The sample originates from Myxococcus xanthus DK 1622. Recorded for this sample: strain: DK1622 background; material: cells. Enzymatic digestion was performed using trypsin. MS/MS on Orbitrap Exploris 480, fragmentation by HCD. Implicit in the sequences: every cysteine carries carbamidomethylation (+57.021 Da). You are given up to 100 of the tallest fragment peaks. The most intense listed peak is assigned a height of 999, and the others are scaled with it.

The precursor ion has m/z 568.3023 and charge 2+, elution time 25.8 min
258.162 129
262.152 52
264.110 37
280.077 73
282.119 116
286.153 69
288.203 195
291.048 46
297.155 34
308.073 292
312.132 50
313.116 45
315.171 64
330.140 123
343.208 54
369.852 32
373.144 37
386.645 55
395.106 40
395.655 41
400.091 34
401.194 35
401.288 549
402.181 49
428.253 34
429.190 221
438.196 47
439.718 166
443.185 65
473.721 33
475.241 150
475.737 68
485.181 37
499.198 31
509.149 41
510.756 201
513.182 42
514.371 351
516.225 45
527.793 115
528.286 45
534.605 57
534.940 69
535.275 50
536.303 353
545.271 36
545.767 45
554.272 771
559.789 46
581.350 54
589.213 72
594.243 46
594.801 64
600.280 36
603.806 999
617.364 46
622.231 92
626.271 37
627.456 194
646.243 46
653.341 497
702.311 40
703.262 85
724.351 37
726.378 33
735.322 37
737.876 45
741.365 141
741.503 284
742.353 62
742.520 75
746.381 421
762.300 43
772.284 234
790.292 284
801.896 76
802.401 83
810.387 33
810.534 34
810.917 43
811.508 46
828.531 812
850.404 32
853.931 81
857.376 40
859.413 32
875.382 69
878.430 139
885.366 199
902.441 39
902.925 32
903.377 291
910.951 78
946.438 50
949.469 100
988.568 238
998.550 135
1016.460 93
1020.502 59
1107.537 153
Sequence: M(+15.99)CSNLILLR
Posterior probability: 0.99
Mass error: +1.0 ppm | Intensity explained: 30% | Cleavages seen: 7 of 8 | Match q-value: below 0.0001 | From protein: Fic family protein (MXAN_2985, Q1D829) | Taxon: Myxococcus xanthus | Measured neutral mass: 1134.590 Da
Fragment ions:
a2 280.077
y2 288.203
b2 308.073
b3 395.106
y3 401.288
internal SNLI 428.253
b4 509.149
y4 514.371
parent-64^2+ 536.303
parent-17^2+ 559.789
b5 622.231
y5 627.456
b6 735.322
y6 741.503
y7-17 811.508
y7 828.531
y8 988.568